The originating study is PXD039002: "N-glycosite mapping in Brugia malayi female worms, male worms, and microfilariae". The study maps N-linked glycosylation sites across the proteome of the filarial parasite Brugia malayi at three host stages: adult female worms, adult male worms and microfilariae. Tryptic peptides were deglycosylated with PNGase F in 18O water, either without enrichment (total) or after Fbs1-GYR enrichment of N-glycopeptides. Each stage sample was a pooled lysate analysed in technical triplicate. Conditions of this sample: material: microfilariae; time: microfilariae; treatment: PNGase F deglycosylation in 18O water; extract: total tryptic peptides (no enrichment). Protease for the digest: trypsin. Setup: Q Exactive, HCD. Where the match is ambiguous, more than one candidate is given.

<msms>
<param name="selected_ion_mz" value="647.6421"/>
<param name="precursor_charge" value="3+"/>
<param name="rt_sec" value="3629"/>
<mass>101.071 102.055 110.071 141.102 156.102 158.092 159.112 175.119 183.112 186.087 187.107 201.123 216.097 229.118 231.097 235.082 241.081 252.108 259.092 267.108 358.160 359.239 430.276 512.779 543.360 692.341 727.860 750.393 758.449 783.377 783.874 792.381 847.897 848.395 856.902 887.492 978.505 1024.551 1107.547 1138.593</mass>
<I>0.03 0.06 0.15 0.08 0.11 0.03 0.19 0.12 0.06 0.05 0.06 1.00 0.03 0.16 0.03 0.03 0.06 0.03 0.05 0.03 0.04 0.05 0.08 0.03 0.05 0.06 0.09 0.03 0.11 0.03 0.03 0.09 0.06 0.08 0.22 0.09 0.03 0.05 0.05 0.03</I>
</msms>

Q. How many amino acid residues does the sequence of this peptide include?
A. Its length is 17 residues.

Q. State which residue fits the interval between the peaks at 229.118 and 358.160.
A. The spacing comes out at 129.042. That corresponds to glutamate (E), residue mass 129.043.

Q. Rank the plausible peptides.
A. DIEEANMNHESQLAALR 0.99

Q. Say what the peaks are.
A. a2 201.12, y15 2+ 856.90, b2 229.12, imm(H) 110.07, y1 175.12, y7 758.45, y14 2+ 792.38, y13 2+ 727.86, y8 887.49, y15-NH3 2+ 848.40, y4 430.28, y15-H2O 2+ 847.90, int. EE-H2O 241.08, imm(E) 102.06, y12 2+ 692.34, y5 543.36, int. EE 259.09, y3 359.24, y9 1024.55, int. AN 186.09, b3 358.16, int. EE-CO 231.10, y9 2+ 512.78, y1-NH3 158.09, y10 1138.59, int. HE 267.11, y14-NH3 2+ 783.87, imm(Q) 101.07, int. SQ 216.10, int. NH 252.11, y14-H2O 2+ 783.38

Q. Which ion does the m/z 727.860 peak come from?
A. For m/z 727.860, the assignment is y13 2+: the last 13 residues (ANMNHESQLAALR), charge 2+.

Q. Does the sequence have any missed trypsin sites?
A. None present.

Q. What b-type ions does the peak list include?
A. b2 and b3.

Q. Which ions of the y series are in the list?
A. y1, y3, y4, y5, y7, y8, y9, y10, y12, y13, y14 and y15.